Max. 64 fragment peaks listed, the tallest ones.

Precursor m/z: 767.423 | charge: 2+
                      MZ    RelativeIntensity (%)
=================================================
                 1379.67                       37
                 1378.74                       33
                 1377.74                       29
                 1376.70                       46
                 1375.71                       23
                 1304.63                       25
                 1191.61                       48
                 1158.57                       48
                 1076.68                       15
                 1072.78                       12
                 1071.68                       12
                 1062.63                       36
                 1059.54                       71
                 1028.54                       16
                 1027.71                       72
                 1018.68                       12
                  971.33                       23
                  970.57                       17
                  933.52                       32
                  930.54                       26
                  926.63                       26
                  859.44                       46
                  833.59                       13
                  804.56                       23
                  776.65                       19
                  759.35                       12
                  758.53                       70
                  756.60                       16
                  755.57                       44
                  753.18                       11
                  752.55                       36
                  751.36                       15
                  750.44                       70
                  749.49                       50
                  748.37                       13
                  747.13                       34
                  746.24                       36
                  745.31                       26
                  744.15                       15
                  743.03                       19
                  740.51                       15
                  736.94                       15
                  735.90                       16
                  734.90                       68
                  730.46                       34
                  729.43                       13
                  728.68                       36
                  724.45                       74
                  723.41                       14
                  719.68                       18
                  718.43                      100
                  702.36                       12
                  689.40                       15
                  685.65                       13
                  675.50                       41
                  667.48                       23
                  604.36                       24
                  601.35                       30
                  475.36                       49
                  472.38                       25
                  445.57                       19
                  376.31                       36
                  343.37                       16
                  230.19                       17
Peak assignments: 376.31 (y1), 475.36 (y2), 604.36 (y3), 675.50 (y4), 804.56 (y5), 933.52 (y6), 1062.63 (y7), 1191.61 (y8), 343.37 (b1), 472.38 (b2), 601.35 (b3), 730.46 (b4), 859.44 (b5), 930.54 (b6), 1059.54 (b7), 1158.57 (b8), 758.53 (p-18(2+))
Call: (tmt)-LEEEEAEVK(tmt)
Certainty: very strong
Not ruled out: nothing close
Modifications: a TMT 6/10/11-plex tag on the N-terminus and a TMT 6/10/11-plex tag on K9
Explained intensity: 34%
Bonds covered: 8 of 8
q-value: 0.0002
Source protein: Bromodomain-containing protein 8 (BRD8, Q9H0E9)
Protein positions: 151-159
Species: Homo sapiens
Neutral mass: 1532.831 Da
Residues the ladder does not order: none

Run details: Sample source (organism): Homo sapiens. The digesting enzyme was trypsin. Note that the data were acquired on Orbitrap Fusion Lumos with CID fragmentation. Fragment m/z values are accurate only to about 0.5.